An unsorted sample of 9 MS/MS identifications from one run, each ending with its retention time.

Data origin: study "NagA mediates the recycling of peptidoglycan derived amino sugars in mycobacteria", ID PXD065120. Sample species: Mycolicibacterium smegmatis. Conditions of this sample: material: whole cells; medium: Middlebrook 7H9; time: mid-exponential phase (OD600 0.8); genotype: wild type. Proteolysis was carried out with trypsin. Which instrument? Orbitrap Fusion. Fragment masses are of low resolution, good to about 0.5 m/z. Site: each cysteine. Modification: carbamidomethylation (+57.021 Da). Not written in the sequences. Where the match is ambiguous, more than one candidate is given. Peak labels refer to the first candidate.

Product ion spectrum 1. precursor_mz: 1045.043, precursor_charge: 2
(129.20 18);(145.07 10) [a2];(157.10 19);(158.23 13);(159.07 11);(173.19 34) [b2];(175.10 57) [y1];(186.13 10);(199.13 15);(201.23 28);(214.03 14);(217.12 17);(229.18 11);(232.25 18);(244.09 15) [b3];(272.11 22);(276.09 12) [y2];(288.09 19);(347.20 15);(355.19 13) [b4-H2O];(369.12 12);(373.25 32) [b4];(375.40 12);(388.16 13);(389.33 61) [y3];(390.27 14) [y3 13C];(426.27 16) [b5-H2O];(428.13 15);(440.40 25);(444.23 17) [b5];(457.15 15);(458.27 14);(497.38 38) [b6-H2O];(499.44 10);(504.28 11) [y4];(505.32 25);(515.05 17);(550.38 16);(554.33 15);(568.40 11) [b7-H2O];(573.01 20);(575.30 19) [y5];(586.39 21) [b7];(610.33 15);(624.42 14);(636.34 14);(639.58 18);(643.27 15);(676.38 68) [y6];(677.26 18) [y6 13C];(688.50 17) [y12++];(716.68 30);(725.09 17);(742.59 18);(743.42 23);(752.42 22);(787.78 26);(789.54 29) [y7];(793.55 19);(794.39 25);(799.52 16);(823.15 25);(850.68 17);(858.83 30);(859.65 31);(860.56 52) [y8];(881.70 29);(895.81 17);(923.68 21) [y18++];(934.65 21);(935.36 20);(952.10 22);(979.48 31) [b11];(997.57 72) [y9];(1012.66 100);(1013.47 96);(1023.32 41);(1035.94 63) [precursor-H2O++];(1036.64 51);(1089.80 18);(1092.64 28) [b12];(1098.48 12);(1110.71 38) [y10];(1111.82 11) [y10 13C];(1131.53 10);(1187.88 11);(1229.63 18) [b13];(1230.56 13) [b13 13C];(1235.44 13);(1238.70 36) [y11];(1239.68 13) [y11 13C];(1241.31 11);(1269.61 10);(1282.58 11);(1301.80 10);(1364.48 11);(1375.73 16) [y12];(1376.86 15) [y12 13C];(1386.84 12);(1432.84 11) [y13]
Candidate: TAAEAAAAGHQLHAITADITR
Reliability: 99%
Elution time: 46.6 minutes

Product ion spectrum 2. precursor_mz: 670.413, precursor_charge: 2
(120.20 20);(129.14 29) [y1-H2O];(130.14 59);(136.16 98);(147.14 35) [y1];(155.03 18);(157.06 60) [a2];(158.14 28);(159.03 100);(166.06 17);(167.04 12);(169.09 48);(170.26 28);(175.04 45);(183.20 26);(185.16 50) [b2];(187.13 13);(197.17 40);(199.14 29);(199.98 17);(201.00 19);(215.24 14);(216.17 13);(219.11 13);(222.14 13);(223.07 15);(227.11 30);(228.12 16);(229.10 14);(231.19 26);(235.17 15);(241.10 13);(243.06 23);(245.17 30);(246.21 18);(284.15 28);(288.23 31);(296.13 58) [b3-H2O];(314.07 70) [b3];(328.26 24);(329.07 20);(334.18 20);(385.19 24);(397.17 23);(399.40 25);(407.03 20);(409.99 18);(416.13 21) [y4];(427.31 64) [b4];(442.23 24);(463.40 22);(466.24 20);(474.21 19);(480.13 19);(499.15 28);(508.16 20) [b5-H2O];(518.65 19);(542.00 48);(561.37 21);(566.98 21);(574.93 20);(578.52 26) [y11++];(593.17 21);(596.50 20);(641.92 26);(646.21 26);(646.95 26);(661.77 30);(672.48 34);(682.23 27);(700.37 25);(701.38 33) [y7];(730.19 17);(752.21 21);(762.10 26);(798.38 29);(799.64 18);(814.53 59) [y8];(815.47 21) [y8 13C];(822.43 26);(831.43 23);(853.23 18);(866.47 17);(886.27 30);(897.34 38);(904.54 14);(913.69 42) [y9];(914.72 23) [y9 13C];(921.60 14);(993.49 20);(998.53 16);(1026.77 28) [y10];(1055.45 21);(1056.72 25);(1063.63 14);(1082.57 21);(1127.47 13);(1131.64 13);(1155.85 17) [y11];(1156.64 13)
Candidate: SPELVITALGIVK
Reliability: 99%
Elution time: 96.7 minutes

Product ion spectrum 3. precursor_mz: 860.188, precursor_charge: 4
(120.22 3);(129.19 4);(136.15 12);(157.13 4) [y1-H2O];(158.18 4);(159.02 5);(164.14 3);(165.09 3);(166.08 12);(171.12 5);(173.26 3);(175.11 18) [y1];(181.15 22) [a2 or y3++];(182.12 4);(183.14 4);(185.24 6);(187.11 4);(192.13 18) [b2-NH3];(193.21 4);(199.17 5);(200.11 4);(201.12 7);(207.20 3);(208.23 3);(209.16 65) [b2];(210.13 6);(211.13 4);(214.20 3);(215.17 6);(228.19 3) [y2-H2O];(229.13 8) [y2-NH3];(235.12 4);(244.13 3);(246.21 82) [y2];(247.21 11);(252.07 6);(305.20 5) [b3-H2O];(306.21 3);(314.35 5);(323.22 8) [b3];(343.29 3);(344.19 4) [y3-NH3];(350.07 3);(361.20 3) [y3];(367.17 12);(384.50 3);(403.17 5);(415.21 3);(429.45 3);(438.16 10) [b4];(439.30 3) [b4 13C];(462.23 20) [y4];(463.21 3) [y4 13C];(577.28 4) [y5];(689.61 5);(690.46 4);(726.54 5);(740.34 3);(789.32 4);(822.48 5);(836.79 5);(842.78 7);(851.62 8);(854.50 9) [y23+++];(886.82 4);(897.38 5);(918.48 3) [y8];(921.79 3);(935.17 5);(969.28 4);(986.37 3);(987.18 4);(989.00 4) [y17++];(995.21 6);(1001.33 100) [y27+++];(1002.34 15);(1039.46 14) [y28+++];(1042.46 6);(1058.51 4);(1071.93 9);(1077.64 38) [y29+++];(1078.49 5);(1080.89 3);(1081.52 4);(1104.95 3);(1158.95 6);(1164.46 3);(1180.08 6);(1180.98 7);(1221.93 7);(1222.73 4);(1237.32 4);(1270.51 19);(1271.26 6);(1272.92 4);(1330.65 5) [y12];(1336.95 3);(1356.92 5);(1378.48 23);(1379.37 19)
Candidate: AHNDPTLEALGGERFETIRGELLEVLDTDAR
Reliability: 99%
Elution time: 102.6 minutes

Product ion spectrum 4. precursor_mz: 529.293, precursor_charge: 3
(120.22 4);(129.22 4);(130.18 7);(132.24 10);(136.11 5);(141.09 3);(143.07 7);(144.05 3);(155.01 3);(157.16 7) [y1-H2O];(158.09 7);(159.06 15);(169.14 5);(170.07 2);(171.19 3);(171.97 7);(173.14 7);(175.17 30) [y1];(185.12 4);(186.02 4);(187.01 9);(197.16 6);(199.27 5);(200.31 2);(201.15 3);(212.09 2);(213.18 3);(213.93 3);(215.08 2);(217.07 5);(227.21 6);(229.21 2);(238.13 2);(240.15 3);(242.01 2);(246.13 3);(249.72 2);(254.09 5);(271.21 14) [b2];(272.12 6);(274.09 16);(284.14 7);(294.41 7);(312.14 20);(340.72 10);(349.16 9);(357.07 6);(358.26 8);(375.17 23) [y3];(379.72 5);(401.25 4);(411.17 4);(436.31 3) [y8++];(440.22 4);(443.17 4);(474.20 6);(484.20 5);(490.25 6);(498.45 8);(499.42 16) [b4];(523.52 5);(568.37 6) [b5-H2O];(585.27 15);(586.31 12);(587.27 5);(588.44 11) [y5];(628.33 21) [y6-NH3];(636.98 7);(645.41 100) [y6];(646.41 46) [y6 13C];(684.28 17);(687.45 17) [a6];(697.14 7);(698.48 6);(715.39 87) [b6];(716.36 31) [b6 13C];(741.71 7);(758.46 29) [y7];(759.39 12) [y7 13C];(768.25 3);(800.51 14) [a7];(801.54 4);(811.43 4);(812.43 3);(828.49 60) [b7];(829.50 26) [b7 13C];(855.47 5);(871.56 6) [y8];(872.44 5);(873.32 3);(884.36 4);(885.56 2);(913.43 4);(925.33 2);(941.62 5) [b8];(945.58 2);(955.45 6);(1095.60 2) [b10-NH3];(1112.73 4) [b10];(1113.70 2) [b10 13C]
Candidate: NRLDSELIGNVSIR
Reliability: 99%
Elution time: 56.7 minutes

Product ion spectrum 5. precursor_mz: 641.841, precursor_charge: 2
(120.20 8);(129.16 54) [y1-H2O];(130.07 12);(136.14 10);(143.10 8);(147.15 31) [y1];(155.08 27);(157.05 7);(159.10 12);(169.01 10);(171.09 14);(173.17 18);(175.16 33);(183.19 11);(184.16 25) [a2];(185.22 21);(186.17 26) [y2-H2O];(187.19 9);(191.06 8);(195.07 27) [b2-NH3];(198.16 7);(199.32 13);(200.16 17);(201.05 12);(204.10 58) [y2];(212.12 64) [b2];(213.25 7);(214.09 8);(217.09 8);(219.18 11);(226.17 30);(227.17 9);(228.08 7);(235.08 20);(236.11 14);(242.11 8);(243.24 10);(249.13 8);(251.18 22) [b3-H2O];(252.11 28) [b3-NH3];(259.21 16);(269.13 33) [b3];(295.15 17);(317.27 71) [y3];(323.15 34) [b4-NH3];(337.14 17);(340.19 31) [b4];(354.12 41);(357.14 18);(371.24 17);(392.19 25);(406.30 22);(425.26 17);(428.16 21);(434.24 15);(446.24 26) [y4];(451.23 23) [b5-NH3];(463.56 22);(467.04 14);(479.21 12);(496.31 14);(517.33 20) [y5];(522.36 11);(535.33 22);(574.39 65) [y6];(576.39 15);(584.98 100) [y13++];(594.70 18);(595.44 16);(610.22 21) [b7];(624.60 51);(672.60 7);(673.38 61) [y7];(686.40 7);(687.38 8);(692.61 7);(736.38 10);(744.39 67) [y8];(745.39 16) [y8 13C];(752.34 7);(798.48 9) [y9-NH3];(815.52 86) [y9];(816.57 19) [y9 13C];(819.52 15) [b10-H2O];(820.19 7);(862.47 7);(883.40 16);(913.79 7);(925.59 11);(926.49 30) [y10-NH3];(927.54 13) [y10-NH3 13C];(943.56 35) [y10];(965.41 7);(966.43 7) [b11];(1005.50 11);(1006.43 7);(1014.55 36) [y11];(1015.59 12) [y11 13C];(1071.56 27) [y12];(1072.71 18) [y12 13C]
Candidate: NPGAQAAVGAELGK
Reliability: 99%
Elution time: 33.2 minutes

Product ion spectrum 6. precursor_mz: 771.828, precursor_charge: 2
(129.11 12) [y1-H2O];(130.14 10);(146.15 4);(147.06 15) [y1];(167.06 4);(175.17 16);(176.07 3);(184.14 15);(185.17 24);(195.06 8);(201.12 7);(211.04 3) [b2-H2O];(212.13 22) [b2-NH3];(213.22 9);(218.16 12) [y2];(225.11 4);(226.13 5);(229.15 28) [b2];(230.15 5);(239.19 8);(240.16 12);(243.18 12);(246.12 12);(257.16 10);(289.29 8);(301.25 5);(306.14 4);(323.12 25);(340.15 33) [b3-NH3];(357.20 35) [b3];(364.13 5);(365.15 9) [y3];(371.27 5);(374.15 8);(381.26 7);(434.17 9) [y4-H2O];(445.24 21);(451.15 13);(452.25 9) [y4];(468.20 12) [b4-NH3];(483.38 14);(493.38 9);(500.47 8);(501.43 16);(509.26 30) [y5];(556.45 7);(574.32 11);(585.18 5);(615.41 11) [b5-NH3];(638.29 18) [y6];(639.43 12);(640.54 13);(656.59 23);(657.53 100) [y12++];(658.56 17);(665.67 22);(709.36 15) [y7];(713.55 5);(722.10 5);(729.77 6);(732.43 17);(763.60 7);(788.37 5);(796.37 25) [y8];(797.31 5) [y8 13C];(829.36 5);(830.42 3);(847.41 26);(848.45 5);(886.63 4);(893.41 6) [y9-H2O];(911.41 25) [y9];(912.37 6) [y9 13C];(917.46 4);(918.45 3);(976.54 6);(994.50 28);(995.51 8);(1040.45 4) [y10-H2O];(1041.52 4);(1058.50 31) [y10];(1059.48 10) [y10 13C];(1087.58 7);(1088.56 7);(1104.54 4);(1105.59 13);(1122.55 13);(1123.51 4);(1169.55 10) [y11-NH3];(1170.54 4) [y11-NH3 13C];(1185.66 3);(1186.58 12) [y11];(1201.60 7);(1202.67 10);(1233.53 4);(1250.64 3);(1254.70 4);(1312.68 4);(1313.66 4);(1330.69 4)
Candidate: NNQQFDSAEGSM[Oxidation]AK
Reliability: 99%
Elution time: 22.1 minutes

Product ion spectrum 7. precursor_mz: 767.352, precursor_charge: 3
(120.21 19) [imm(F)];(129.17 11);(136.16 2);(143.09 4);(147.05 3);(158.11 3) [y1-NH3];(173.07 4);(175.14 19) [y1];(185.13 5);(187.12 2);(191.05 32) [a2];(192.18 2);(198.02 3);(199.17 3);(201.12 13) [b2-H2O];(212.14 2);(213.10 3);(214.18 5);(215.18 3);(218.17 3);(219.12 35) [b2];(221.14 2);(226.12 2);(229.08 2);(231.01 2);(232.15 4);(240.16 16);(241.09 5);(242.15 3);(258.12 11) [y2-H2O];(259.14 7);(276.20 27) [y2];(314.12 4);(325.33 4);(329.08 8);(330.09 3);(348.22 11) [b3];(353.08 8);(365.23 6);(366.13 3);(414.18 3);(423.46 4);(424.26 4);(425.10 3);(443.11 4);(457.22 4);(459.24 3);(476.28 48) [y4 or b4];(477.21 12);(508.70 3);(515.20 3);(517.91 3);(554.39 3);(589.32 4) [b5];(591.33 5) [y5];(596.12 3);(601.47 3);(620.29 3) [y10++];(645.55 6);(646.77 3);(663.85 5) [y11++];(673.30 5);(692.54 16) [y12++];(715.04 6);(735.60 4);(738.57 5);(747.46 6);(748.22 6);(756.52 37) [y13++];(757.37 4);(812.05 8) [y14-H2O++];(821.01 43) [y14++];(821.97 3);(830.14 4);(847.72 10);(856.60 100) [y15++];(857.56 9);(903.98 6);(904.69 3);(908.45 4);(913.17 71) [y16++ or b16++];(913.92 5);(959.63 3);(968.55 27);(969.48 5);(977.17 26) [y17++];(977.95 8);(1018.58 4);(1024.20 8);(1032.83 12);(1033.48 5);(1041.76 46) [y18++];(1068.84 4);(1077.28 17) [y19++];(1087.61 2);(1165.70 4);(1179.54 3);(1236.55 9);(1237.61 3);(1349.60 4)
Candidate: FAEQLAEQGSSREEFDAETR
Reliability: 99%
Elution time: 45.9 minutes

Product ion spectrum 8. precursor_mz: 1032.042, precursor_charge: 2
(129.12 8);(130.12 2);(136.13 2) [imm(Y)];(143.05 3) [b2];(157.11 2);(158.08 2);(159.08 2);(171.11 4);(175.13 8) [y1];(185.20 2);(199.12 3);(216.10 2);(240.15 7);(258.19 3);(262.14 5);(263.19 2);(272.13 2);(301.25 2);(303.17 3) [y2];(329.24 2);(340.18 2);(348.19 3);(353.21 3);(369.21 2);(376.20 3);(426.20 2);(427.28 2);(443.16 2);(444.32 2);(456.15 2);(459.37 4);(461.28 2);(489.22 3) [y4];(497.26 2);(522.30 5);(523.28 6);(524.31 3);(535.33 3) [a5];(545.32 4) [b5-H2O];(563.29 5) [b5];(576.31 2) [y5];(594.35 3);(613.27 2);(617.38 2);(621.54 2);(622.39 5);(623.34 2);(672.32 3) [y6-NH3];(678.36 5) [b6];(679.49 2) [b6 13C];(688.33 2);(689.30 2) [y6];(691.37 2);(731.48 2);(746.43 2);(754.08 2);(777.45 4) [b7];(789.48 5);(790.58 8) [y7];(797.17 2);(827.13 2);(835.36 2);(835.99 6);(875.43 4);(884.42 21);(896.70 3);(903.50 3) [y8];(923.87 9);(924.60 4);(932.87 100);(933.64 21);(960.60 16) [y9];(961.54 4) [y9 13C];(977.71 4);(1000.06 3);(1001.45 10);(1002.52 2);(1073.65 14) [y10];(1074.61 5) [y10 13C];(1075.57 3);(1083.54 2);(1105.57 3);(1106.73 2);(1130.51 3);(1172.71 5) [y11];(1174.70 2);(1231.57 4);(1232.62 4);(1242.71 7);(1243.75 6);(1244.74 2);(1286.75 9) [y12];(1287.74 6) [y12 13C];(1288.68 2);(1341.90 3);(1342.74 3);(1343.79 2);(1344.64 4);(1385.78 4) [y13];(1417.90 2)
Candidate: AAEKYDVNVIGLTLSGEQR
Reliability: 99%
Elution time: 70.6 minutes

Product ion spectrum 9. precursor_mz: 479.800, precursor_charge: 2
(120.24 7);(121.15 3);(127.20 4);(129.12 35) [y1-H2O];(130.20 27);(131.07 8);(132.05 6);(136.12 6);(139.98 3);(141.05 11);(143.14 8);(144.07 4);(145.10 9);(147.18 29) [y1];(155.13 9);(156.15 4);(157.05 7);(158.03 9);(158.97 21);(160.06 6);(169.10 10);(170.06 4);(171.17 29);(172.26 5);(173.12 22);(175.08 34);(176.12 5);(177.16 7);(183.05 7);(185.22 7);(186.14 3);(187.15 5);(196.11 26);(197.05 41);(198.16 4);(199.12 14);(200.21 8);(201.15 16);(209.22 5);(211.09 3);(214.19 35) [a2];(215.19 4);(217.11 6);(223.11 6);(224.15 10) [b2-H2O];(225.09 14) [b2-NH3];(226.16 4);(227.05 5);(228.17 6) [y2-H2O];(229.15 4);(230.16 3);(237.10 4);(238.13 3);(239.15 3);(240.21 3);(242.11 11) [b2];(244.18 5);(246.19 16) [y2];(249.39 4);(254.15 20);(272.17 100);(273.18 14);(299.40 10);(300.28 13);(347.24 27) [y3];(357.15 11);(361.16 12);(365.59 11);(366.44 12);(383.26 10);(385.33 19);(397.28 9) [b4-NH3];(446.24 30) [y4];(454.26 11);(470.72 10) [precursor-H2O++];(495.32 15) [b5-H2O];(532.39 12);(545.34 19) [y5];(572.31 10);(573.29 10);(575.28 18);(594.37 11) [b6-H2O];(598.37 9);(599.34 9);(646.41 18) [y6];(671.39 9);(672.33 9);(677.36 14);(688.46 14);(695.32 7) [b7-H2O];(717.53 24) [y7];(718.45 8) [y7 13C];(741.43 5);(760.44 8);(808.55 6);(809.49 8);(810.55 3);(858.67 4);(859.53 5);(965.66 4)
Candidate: QLATVVTVK
Reliability: 99%
Elution time: 35.6 minutes